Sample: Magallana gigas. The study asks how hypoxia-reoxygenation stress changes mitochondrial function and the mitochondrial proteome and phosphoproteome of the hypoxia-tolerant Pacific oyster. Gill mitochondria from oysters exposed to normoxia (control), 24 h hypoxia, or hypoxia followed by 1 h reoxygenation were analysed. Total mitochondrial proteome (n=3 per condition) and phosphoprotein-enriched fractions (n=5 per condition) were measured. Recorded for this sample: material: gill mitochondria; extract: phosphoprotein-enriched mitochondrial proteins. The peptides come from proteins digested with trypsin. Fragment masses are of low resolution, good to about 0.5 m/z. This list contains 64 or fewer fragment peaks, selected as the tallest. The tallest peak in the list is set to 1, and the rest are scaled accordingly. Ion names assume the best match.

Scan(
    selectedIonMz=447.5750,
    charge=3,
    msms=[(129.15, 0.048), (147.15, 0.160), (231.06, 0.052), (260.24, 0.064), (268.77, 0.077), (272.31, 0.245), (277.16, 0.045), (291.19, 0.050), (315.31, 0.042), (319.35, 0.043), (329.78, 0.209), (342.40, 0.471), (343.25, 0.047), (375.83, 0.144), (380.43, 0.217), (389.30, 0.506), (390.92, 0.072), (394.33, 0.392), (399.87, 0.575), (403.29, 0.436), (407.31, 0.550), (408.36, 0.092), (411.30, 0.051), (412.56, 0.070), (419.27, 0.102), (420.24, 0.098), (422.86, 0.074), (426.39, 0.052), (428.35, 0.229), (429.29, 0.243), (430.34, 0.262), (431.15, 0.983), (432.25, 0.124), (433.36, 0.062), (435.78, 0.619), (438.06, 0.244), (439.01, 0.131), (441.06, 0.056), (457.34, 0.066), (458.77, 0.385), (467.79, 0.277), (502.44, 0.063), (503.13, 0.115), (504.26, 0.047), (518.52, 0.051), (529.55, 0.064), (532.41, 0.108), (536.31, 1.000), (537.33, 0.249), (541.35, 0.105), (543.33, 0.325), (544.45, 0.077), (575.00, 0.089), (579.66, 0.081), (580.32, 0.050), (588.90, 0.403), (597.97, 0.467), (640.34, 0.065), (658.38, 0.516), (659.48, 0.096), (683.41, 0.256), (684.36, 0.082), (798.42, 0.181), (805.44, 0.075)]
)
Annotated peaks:
147.15: y1
260.24: y2
407.31: y3
536.31: y4
268.77: y4++
683.41: y5
342.40: y5++
798.42: y6
399.87: y6++
457.34: y7++
315.31: b3
428.35: b4
543.33: b5
272.31: b5++
658.38: b6
329.78: b6++
805.44: b7
403.29: b7++
467.79: b8++
541.35: b9++
597.97: b10++
129.15: y1-H2O
389.30: y3-H2O
411.30: b4-NH3
640.34: b6-H2O
394.33: b7-H2O++
458.77: b8-H2O++
532.41: b9-H2O++
588.90: b10-H2O++
408.36: y3 13C
537.33: y4 13C
544.45: b5 13C
659.48: b6 13C
684.36: y5 13C
Proposed peptide: KVSLDDFEFLK, 99%
Theoretical neutral mass: 1339.7024 Da
Precursor mass error: +0.6 ppm
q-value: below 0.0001
Protein's organism: Magallana gigas